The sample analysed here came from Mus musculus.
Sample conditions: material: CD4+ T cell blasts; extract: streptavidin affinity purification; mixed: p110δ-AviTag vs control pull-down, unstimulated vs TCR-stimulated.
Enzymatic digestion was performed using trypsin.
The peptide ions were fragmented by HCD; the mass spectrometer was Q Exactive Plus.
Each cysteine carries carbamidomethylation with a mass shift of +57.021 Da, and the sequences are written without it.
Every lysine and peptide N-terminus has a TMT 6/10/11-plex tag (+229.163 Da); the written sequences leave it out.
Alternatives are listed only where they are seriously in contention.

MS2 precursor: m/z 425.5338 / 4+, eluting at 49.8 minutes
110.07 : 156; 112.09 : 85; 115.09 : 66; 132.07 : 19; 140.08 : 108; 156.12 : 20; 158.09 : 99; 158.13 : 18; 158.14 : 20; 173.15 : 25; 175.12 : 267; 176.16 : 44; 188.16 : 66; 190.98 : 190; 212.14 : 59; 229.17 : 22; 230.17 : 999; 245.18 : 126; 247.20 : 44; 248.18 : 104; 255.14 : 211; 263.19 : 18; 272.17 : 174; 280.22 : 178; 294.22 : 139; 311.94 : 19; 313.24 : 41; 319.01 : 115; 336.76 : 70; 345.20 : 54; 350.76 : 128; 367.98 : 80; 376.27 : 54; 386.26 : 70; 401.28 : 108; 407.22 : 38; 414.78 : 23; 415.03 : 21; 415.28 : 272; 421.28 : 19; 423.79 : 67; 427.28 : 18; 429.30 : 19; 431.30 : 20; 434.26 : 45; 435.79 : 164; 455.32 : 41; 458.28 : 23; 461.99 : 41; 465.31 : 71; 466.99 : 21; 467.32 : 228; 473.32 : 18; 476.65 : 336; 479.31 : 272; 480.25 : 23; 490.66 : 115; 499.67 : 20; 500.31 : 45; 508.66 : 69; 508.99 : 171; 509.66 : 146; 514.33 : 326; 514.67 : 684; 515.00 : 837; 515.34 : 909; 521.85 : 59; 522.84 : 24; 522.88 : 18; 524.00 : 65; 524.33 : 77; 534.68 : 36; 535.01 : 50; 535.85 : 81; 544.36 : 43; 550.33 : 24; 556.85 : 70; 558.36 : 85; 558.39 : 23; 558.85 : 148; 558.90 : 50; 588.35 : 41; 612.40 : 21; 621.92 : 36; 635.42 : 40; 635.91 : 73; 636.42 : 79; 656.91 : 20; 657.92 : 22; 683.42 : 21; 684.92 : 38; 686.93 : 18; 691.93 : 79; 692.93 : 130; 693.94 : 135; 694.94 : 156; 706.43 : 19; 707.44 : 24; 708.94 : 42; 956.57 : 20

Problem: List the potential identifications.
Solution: KLEQLKPR
Certainty: 0.99
Close rivals: none found

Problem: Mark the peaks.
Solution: 112.09 Imm-R-NH3, 158.09 y1-NH3, 175.12 y1, 230.17 cleaved tag, 255.14 y2-NH3, 272.17 y2, 294.22 b1(2+), 350.76 b2(2+), 415.28 b3(2+), 421.28 prec-NH3(4+), 427.28 y5-NH3(2+), 435.79 y5(2+), 476.65 b6(3+), 479.31 b4(2+), 500.31 y6(2+), 535.85 b5(2+), 556.85 y7(2+), 612.40 y3-NH3

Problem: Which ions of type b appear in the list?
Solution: b1, b2, b3, b4, b5 and b6.

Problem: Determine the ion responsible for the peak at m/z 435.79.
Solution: m/z 435.79 corresponds to y5(2+), i.e. the last 5 residues (QLKPR), charge 2+.